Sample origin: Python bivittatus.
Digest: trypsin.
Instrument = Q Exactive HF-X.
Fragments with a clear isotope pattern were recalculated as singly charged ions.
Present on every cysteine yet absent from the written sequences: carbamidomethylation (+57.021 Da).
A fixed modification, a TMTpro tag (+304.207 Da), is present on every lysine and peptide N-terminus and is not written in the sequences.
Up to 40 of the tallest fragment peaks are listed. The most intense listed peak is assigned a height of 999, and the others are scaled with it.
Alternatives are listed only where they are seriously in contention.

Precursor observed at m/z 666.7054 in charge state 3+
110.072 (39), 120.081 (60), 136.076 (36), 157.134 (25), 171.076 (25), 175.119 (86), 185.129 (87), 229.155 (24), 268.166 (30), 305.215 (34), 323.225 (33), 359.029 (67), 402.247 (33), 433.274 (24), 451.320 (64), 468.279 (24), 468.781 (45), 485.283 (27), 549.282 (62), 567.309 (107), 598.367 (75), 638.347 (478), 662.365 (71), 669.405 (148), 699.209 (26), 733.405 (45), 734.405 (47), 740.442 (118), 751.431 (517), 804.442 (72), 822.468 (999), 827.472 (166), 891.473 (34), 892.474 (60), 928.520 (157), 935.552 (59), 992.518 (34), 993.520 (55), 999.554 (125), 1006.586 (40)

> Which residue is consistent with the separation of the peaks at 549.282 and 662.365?
Delta = 113.083; match: leucine or isoleucine (L/I) (residue mass 113.084).

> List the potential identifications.
FDALALATSAALM[+15.9949]NIR
Probability: 0.99

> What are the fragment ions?
120.081 is imm F, 157.134 is internal AL-CO, 175.119 is y1, 185.129 is internal AL, 305.215 is tag ion, 402.247 is y3, 485.283 is y4-CH4SO, 549.282 is y4, 567.309 is b2, 598.367 is y5-CH4SO, 638.347 is b3, 662.365 is y5, 669.405 is y6-CH4SO, 733.405 is y6, 740.442 is y7-CH4SO, 751.431 is b4, 804.442 is y7, 822.468 is b5, 827.472 is y8-CH4SO, 891.473 is y8, 928.520 is y9-CH4SO, 935.552 is b6, 992.518 is y9, 999.554 is parent++, 1006.586 is b7

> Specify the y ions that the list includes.
y1, y3, y4, y5, y6, y7, y8 and y9.

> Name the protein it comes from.
Bifunctional UDP-N-acetylglucosamine 2-epimerase/N-acetylmannosamine kinase (GNE, A0A9F5MXT7), residues 147 to 162.

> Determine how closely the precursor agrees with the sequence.
Calculated m/z: 666.7053; error: +0.2 ppm.